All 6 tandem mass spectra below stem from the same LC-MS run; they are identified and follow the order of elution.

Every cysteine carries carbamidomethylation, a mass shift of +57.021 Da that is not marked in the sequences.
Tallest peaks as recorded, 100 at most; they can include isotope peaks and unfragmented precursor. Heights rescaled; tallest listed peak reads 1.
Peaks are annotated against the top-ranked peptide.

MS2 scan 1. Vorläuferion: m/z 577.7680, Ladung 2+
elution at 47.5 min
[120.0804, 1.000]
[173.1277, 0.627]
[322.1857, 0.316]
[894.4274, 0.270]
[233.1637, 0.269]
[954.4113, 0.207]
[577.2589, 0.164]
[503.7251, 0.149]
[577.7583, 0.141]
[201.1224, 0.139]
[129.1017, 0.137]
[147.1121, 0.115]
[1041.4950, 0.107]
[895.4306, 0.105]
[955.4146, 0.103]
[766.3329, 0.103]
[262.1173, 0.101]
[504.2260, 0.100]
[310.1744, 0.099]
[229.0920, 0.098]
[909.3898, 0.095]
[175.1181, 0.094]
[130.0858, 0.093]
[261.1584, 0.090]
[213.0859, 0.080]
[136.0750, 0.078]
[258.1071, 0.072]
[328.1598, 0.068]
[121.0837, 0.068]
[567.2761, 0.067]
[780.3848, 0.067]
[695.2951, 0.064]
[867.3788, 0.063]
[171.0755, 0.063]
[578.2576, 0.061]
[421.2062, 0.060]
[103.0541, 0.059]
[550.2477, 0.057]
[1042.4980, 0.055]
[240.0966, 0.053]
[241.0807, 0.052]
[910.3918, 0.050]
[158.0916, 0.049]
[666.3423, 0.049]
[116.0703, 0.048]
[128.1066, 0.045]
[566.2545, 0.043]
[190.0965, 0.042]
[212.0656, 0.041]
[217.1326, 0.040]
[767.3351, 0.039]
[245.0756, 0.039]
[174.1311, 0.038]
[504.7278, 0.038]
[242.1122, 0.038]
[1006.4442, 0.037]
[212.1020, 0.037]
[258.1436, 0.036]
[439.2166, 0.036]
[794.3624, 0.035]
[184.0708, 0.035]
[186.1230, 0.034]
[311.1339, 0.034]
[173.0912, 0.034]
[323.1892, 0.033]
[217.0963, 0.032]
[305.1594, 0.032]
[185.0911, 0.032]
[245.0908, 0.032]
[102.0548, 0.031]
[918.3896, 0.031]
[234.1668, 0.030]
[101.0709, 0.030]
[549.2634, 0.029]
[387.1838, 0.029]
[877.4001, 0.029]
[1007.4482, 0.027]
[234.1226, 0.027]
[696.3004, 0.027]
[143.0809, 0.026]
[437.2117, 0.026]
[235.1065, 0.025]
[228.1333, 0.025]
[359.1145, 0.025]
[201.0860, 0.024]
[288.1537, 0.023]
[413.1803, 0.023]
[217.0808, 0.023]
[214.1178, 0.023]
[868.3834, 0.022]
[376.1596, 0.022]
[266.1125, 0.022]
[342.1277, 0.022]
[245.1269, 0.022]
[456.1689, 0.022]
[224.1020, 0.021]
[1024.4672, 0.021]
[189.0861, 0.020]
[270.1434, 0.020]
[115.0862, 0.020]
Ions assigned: 175.1181 = y1 | 322.1857 = y2 | 437.2117 = y3 | 566.2545 = y4 | 695.2951 = y5 | 766.3329 = y6 | 867.3788 = y7 | 954.4113 = y8 | 201.1224 = b2 | 288.1537 = b3 | 158.0916 = y1-NH3 | 305.1594 = y2-NH3 | 270.1434 = b3-H2O | 173.1277 = a2 | 171.0755 = int. ST-H2O | 173.0912 = int. TA | 189.0861 = int. ST | 201.0860 = int. AE | 217.0808 = int. ED-CO | 245.0756 = int. ED | 102.0548 = imm. E | 120.0804 = imm. F | 121.0837 = imm. F isotope | 174.1311 = a2 isotope | 323.1892 = y2 isotope | 696.3004 = y5 isotope | 767.3351 = y6 isotope | 868.3834 = y7 isotope | 955.4146 = y8 isotope
Best candidate: SLSTAEEDFR [99%]
Calculated mass: 1153.5251 Da
Backbone bonds with an ion: 8 of 9
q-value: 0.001
Observed mass: 1153.521 Da
Residues whose order the peaks leave open: S1-L2

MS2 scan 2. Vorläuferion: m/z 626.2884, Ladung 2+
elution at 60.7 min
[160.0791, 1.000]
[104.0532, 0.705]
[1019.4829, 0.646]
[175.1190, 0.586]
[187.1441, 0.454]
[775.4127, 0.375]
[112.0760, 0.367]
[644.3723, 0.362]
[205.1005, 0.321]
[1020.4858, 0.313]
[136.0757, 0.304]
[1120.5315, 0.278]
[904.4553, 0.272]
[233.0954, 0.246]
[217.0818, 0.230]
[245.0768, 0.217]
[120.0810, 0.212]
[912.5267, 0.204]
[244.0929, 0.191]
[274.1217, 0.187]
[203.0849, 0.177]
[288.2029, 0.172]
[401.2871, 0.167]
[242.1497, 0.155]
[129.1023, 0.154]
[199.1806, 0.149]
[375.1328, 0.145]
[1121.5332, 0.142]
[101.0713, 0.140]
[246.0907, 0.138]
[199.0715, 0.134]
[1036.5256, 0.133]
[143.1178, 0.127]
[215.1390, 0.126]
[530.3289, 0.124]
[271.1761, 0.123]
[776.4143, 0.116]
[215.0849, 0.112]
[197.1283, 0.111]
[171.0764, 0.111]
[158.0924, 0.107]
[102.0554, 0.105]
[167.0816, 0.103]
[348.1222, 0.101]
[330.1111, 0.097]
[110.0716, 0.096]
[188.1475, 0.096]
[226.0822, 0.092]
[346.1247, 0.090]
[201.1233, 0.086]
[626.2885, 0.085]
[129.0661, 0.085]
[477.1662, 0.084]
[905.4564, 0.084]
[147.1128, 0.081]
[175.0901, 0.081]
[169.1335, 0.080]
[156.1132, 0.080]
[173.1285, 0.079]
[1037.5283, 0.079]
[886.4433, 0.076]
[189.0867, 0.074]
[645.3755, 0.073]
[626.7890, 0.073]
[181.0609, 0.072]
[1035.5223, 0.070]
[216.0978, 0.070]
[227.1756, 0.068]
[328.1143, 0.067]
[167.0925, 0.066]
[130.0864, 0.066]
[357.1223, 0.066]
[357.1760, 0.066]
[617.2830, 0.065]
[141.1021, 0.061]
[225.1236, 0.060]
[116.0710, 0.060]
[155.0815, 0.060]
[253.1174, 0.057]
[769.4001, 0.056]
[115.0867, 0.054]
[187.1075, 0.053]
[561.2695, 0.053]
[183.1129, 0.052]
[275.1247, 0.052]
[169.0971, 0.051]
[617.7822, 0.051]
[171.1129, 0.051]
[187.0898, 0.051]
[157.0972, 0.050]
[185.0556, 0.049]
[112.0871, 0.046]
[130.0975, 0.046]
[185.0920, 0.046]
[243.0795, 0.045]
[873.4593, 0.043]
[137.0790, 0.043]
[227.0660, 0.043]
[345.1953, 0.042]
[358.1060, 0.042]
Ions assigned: 175.1190 = y1 | 288.2029 = y2 | 401.2871 = y3 | 530.3289 = y4 | 644.3723 = y5 | 775.4127 = y6 | 904.4553 = y7 | 1019.4829 = y8 | 1120.5315 = y9 | 233.0954 = b2 | 348.1222 = b3 | 477.1662 = b4 | 158.0924 = y1-NH3 | 271.1761 = y2-NH3 | 886.4433 = y7-H2O | 215.0849 = b2-H2O | 330.1111 = b3-H2O | 205.1005 = a2 | 617.2830 = prec-H2O++ | 626.2885 = prec++ | 328.1143 = int. TDE-H2O | 346.1247 = int. TDE | 357.1223 = int. EMN-H2O | 357.1760 = int. NEI | 375.1328 = int. EMN | 102.0554 = imm. E | 104.0532 = imm. M | 112.0871 = imm. R-NH3 | 617.7822 = prec-H2O++ isotope | 626.7890 = prec++ isotope | 645.3755 = y5 isotope | 776.4143 = y6 isotope | 905.4564 = y7 isotope | 1020.4858 = y8 isotope | 1121.5332 = y9 isotope
Best candidate: MTDEMNEIIR [99%]
Calculated mass: 1250.5635 Da
Backbone bonds with an ion: 9 of 9
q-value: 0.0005
Observed mass: 1250.562 Da
Residues whose order the peaks leave open: none

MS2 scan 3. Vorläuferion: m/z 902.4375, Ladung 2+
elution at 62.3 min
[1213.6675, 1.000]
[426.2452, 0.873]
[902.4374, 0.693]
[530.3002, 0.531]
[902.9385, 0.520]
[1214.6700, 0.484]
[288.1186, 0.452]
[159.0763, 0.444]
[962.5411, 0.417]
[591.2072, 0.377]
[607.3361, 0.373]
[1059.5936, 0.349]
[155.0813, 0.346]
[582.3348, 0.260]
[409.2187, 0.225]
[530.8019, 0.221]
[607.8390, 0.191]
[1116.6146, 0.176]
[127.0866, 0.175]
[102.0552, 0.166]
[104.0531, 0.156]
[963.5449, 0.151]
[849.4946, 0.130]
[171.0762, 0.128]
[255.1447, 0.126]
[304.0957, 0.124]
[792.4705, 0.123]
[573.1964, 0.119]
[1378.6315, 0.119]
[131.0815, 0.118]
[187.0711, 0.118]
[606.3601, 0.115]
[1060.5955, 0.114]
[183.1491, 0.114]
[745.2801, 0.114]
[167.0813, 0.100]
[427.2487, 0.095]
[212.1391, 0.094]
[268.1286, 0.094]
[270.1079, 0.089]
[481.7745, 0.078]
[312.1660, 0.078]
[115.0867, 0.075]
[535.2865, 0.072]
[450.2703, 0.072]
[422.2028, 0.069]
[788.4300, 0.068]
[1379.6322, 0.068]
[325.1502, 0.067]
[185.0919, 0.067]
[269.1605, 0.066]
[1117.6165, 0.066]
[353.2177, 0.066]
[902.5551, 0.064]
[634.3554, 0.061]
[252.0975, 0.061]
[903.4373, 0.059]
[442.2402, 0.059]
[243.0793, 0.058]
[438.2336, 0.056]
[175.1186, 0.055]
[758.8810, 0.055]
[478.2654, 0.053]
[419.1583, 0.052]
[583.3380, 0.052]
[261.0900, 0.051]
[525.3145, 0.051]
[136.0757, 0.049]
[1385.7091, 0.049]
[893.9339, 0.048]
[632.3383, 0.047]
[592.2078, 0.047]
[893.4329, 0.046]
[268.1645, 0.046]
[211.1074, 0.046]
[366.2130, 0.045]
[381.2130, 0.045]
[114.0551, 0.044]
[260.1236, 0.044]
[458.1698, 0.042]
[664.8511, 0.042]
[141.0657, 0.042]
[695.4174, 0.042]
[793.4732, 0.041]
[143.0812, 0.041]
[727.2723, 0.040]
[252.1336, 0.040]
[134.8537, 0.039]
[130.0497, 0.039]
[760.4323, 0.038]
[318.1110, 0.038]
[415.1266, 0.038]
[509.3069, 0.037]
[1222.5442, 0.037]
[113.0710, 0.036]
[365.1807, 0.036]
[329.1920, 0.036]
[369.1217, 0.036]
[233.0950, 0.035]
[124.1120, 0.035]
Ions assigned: 175.1186 = y1 | 329.1920 = y3 | 426.2452 = y4 | 525.3145 = y5 | 582.3348 = y6 | 695.4174 = y7 | 792.4705 = y8 | 849.4946 = y9 | 962.5411 = y10 | 481.7745 = y10++ | 1059.5936 = y11 | 530.3002 = y11++ | 1116.6146 = y12 | 1213.6675 = y13 | 607.3361 = y13++ | 664.8511 = y14++ | 1385.7091 = y15 | 758.8810 = y16++ | 159.0763 = b2 | 288.1186 = b3 | 419.1583 = b4 | 591.2072 = b6 | 745.2801 = b8 | 1222.5442 = b13 | 1378.6315 = b15 | 255.1447 = y2-NH3 | 312.1660 = y3-NH3 | 409.2187 = y4-NH3 | 141.0657 = b2-H2O | 270.1079 = b3-H2O | 458.1698 = b5-H2O | 573.1964 = b6-H2O | 727.2723 = b8-H2O | 131.0815 = a2 | 260.1236 = a3 | 893.4329 = prec-H2O++ | 902.4374 = prec++ | 127.0866 = int. PG-CO | 143.0812 = int. P[Oxidation]G-CO | 155.0813 = int. PG | 171.0762 = int. P[Oxidation]G | 187.0711 = int. GE | 211.1074 = int. PP[Oxidation] | 233.0950 = int. EM-CO | 243.0793 = int. EM-H2O | 252.1336 = int. PGP | 261.0900 = int. EM | 268.1286 = int. GPP[Oxidation] | 268.1645 = int. GPI | 304.0957 = int. MGD | 318.1110 = int. GEM | 325.1502 = int. GPP[Oxidation]G | 365.1807 = int. PGPP[Oxidation] | 381.2130 = int. P[Oxidation]GPI | 422.2028 = int. PGPP[Oxidation]G | 438.2336 = int. P[Oxidation]GPIG | 478.2654 = int. PP[Oxidation]GPI | 535.2865 = int. PP[Oxidation]GPIG | 102.0552 = imm. E | 104.0531 = imm. M | 427.2487 = y4 isotope | 530.8019 = y11++ isotope | 583.3380 = y6 isotope | 592.2078 = b6 isotope | 607.8390 = y13++ isotope | 793.4732 = y8 isotope | 893.9339 = prec-H2O++ isotope | 902.9385 = prec++ isotope | 903.4373 = prec++ 2nd isotope | 963.5449 = y10 isotope | 1060.5955 = y11 isotope | 1117.6165 = y12 isotope | 1214.6700 = y13 isotope | 1379.6322 = b15 isotope
Best candidate: TGEMGDPGPP[Oxidation]GPIGVPGPR [99%]
Calculated mass: 1802.8621 Da
Backbone bonds with an ion: 16 of 18
Observed mass: 1802.860 Da
Residues whose order the peaks leave open: T1-G2, G17-P18

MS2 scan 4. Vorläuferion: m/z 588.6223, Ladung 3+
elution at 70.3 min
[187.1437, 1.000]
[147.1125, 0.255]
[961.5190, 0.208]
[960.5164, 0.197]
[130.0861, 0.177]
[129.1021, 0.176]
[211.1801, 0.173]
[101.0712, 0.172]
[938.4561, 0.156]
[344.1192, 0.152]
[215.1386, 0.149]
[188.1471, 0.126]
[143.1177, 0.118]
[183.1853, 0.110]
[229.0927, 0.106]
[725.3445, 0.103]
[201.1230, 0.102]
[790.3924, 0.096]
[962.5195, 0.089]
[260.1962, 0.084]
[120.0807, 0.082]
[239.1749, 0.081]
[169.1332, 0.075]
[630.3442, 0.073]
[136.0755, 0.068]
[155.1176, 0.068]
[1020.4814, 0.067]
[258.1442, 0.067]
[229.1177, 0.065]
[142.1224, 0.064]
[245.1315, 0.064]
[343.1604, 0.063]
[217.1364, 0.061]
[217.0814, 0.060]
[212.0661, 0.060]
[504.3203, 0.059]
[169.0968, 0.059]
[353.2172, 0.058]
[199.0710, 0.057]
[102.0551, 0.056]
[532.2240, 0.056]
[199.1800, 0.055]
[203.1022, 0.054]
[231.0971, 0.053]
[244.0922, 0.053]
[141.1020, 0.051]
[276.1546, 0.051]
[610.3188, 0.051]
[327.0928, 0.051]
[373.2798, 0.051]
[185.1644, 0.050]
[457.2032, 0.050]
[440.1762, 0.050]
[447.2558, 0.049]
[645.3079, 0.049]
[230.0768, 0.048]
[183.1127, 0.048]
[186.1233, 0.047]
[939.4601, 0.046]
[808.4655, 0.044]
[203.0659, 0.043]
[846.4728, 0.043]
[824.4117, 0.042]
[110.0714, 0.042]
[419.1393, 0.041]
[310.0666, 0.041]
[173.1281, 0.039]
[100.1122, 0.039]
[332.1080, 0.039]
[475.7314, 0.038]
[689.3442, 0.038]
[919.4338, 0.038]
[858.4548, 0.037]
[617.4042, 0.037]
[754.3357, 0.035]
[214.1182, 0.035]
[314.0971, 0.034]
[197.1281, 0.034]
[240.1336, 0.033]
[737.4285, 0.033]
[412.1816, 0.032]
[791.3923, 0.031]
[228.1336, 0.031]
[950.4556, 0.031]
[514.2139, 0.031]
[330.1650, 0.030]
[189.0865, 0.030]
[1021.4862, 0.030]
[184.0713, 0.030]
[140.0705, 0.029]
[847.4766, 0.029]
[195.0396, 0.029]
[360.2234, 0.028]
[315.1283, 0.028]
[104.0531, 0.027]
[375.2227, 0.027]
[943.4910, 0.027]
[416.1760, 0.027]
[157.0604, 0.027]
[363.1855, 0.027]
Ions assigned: 147.1125 = y1 | 276.1546 = y2 | 375.2227 = y3 | 689.3442 = y6 | 790.3924 = y7 | 919.4338 = y8 | 1020.4814 = y9 | 201.1230 = b2 | 532.2240 = b5 | 645.3079 = b6 | 129.1021 = y1-H2O | 130.0861 = y1-NH3 | 258.1442 = y2-H2O | 183.1127 = b2-H2O | 514.2139 = b5-H2O | 173.1281 = a2 | 101.0712 = imm. Q | 102.0551 = imm. E | 791.3923 = y7 isotope | 1021.4862 = y9 isotope
Best candidate: LSDTDLVTETDQAVEK [99%]
Calculated mass: 1762.8473 Da
Backbone bonds with an ion: 10 of 15
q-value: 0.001
Observed mass: 1762.845 Da
Residues whose order the peaks leave open: L1-S2, D3-D5, D11-A13
Probable second peptide in the scan: TLNNDIMLIK, charge 2, m/z 587.83; its peaks: 215.1386 = b2 | 260.1962 = y2 | 373.2798 = y3 | 504.3203 = y4 | 617.4042 = y5 | 846.4728 = y7 | 960.5164 = y8

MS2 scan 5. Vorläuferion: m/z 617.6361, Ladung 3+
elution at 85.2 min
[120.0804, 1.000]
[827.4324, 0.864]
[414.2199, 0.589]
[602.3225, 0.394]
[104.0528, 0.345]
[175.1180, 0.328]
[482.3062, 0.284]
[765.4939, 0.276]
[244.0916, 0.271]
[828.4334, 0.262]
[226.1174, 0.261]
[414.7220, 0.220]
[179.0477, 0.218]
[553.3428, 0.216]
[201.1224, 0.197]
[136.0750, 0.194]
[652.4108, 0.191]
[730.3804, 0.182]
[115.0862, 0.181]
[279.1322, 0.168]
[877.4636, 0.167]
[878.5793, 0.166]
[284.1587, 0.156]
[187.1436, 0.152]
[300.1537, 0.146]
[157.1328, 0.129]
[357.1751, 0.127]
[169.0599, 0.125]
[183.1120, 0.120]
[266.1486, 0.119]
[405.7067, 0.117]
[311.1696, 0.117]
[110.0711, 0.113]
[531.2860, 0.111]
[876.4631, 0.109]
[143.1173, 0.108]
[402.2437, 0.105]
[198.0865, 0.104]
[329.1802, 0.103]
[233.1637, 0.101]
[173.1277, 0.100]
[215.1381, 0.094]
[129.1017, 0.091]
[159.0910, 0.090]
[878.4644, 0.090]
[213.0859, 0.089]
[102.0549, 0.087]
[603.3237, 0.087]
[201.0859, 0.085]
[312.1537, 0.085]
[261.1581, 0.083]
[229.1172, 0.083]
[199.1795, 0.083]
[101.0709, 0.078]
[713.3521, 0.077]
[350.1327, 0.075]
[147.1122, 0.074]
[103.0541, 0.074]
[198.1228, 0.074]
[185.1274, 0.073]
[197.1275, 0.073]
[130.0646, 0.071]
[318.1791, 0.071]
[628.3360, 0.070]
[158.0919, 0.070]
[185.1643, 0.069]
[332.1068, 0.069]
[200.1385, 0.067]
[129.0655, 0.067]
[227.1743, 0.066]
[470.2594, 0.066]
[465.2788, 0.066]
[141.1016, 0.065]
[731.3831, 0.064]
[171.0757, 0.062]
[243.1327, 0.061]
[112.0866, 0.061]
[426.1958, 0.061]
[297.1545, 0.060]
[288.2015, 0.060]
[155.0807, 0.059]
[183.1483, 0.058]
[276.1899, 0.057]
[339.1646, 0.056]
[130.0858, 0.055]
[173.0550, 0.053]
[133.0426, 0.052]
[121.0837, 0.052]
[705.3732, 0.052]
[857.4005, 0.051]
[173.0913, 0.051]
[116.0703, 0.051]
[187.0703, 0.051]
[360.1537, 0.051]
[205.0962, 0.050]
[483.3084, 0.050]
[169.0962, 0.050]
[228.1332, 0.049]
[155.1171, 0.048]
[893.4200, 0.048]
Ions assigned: 175.1180 = y1 | 288.2015 = y2 | 402.2437 = y3 | 531.2860 = y4 | 266.1486 = y4++ | 602.3225 = y5 | 730.3804 = y6 | 827.4324 = y7 | 414.2199 = y7++ | 201.1224 = b2 | 893.4200 = b8 | 158.0919 = y1-NH3 | 713.3521 = y6-NH3 | 405.7067 = y7-NH3++ | 183.1120 = b2-H2O | 284.1587 = b3-H2O | 173.1277 = a2 | 173.0913 = int. AE-CO | 187.1436 = int. TI-CO | 197.1275 = int. TI-H2O | 198.1228 = int. PQ-CO | 200.1385 = int. NL-CO | 201.0859 = int. AE | 215.1381 = int. TI | 226.1174 = int. PQ | 228.1332 = int. NL | 243.1327 = int. IE | 297.1545 = int. PQA | 332.1068 = int. ESD | 350.1327 = int. SDF | 426.1958 = int. PQAE | 101.0709 = imm. Q | 102.0549 = imm. E | 104.0528 = imm. M | 112.0866 = imm. R-NH3 | 120.0804 = imm. F | 121.0837 = imm. F isotope | 414.7220 = y7++ isotope | 603.3237 = y5 isotope | 731.3831 = y6 isotope | 828.4334 = y7 isotope
Best candidate: ISTIESDFMPQAENLR [99%]
Calculated mass: 1849.8880 Da
Backbone bonds with an ion: 9 of 15
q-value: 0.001
Observed mass: 1849.886 Da
Residues whose order the peaks leave open: I1-S2, T3-F8
Probable second peptide in the scan: GDAIILVAPPLR, charge 2, m/z 617.88; its peaks: 173.0550 = b2 | 244.0916 = b3 | 357.1751 = b4 | 470.2594 = b5 | 482.3062 = y4 | 553.3428 = y5 | 652.4108 = y6 | 765.4939 = y7 | 878.5793 = y8

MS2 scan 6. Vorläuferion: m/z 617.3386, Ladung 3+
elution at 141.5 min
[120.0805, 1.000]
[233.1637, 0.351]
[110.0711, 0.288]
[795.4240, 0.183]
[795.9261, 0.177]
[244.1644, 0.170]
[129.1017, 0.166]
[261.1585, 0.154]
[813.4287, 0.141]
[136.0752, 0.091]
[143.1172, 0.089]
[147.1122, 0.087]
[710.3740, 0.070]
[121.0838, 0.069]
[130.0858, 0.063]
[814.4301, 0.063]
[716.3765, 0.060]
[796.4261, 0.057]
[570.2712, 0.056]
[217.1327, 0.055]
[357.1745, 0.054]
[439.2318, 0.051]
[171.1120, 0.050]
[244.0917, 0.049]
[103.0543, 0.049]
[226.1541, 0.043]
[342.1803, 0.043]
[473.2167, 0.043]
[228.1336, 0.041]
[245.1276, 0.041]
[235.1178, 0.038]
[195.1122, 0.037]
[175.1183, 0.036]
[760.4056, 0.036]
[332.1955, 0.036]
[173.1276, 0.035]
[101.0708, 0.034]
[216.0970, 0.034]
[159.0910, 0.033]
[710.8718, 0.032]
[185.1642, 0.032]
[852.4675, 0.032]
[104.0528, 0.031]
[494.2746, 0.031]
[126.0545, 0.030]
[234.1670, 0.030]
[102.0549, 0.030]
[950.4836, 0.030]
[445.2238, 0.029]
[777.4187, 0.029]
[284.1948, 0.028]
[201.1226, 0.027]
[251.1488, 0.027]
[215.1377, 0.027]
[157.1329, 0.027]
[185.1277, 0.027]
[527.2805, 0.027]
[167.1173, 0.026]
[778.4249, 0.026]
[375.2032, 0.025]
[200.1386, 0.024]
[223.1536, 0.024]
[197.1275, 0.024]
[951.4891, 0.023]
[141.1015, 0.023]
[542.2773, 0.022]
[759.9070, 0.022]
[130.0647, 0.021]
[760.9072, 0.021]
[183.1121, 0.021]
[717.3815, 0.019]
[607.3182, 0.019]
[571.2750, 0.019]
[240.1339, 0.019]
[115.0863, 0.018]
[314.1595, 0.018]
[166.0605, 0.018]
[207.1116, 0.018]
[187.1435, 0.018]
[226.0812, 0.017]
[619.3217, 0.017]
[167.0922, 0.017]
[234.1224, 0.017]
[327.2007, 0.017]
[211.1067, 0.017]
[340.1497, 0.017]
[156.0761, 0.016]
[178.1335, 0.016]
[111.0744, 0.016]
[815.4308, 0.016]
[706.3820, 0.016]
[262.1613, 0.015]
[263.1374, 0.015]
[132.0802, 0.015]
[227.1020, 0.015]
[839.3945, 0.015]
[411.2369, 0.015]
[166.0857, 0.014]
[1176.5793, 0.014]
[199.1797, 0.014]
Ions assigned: 147.1122 = y1 | 244.1644 = y2 | 375.2032 = y3 | 619.3217 = y5 | 716.3765 = y6 | 813.4287 = y7 | 950.4836 = y8 | 710.3740 = y12++ | 759.9070 = y13++ | 795.4240 = y14++ | 261.1585 = b2 | 332.1955 = b3 | 129.1017 = y1-H2O | 130.0858 = y1-NH3 | 226.1541 = y2-H2O | 233.1637 = a2 | 143.1172 = int. AV-CO | 157.1329 = int. LA-CO | 167.1173 = int. PP-CO | 171.1120 = int. AV | 185.1277 = int. LA | 195.1122 = int. PP | 200.1386 = int. LN-CO | 216.0970 = int. NE-CO | 217.1327 = int. PF-CO | 223.1536 = int. IH-CO | 226.0812 = int. NE-H2O | 228.1336 = int. LN | 235.1178 = int. HP | 244.0917 = int. NE | 245.1276 = int. PF | 251.1488 = int. IH | 284.1948 = int. LAV | 327.2007 = int. VLN | 342.1803 = int. PPF | 357.1745 = int. LNE | 439.2318 = int. PPPF | 473.2167 = int. PPFM | 570.2712 = int. PPPFM | 102.0549 = imm. E | 104.0528 = imm. M | 110.0711 = imm. H | 120.0805 = imm. F | 111.0744 = imm. H isotope | 121.0838 = imm. F isotope | 234.1670 = a2 isotope | 262.1613 = b2 isotope | 571.2750 = int. PPPFM isotope | 710.8718 = y12++ isotope | 717.3815 = y6 isotope | 760.4056 = y13++ isotope | 760.9072 = y13++ 2nd isotope | 795.9261 = y14++ isotope | 796.4261 = y14++ 2nd isotope | 814.4301 = y7 isotope | 815.4308 = y7 2nd isotope | 951.4891 = y8 isotope
Best candidate: FLAVLNEIHPPPFMPK [99%]
Calculated mass: 1848.9960 Da
Backbone bonds with an ion: 10 of 15
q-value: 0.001
Observed mass: 1848.994 Da
Residues whose order the peaks leave open: F1-L2, L5-I8, P12-F13

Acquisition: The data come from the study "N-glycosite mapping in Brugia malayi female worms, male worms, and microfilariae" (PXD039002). Species of origin: Brugia malayi. Worm lysis in SDS/DTT, FASP trypsin digestion, optional Fbs1-GYR N-glycopeptide enrichment, PNGase F deglycosylation in 18O water; nanoLC C18 (Aurora 25 cm) 180 min gradient, Q Exactive, top-10 stepped-energy HCD, technical triplicates. Sample conditions: material: microfilariae; time: microfilariae; treatment: PNGase F deglycosylation in 18O water; extract: total tryptic peptides (no enrichment). Proteolytic enzyme: trypsin. Peptides were fragmented with HCD and the spectra were recorded on Q Exactive.